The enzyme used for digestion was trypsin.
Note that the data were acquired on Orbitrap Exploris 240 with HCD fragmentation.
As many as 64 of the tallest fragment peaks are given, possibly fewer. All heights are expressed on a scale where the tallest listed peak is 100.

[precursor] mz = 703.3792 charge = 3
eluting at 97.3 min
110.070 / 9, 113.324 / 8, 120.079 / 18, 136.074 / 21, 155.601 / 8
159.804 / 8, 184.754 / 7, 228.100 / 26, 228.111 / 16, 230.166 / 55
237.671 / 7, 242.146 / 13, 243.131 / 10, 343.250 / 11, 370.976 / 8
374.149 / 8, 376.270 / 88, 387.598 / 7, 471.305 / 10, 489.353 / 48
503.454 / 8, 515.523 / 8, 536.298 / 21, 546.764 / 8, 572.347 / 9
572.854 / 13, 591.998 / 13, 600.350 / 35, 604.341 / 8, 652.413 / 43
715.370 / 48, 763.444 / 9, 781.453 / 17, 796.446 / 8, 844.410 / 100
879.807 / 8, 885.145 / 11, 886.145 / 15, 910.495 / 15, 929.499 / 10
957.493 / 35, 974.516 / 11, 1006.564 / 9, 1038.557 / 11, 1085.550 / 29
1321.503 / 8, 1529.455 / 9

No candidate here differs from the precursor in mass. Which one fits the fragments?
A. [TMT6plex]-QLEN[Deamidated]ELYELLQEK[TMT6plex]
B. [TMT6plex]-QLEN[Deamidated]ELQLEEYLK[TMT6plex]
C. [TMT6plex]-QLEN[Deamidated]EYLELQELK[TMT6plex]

B fits best.

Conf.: very strong
Explained peaks:
136.074,imm. Y
230.166,intact tag
242.146,internal LQ
243.131,internal LE
376.270,y1
471.305,b2
489.353,y2
572.347,a3
600.350,b3
652.413,y3
715.370,b4
763.444,y4-H2O
781.453,y4
844.410,b5
910.495,y5
929.499,a6
957.493,b6
1085.550,b7